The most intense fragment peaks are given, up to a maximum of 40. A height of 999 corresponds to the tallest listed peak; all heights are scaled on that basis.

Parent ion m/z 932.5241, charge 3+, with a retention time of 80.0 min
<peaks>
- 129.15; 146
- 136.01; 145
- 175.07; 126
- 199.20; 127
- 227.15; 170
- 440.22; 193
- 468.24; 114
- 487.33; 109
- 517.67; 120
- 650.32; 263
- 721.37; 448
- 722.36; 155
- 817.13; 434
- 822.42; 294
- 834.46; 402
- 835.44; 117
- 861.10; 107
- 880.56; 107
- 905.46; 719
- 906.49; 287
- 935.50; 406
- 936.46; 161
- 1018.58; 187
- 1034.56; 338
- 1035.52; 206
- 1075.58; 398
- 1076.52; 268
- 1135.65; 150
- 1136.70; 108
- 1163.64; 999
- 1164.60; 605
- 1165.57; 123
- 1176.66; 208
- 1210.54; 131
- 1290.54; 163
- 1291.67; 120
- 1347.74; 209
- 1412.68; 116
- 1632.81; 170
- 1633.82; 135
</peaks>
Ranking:
#1 GVLK(me3)PGVELVEPTSGNTGIALAYVAAAR | likely, 65%
Neutral mass: 2794.550 Da
Labelled peaks:
<peaks>
- 129.15; 146 [a2]
- 136.01; 145 [Y immonium]
- 175.07; 126 [y1]
- 199.20; 127 [none]
- 227.15; 170 [none]
- 440.22; 193 [b4]
- 468.24; 114 [b9++]
- 487.33; 109 [y5]
- 517.67; 120 [b10++]
- 650.32; 263 [y6]
- 721.37; 448 [y7]
- 722.36; 155 [y7 isotope]
- 817.13; 434 [y17++]
- 822.42; 294 [b8]
- 834.46; 402 [y8]
- 835.44; 117 [y8 isotope]
- 861.10; 107 [b17++]
- 880.56; 107 [b18-H2O++ or y26+++]
- 905.46; 719 [y9]
- 906.49; 287 [y9 isotope]
- 935.50; 406 [b9]
- 936.46; 161 [b9 isotope]
- 1018.58; 187 [y10]
- 1034.56; 338 [b10]
- 1035.52; 206 [b10 isotope]
- 1075.58; 398 [y11]
- 1076.52; 268 [y11 isotope]
- 1135.65; 150 [a11]
- 1136.70; 108 [none]
- 1163.64; 999 [b11]
- 1164.60; 605 [b11 isotope]
- 1165.57; 123 [none]
- 1176.66; 208 [y12]
- 1210.54; 131 [none]
- 1290.54; 163 [y13]
- 1291.67; 120 [y13 isotope]
- 1347.74; 209 [y14]
- 1412.68; 116 [none]
- 1632.81; 170 [y17]
- 1633.82; 135 [y17 isotope]
</peaks>

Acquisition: Protease: trypsin. Peptides were fragmented with HCD and the spectra were recorded on Orbitrap Fusion. Fragment masses are of low resolution, good to about 0.5 m/z.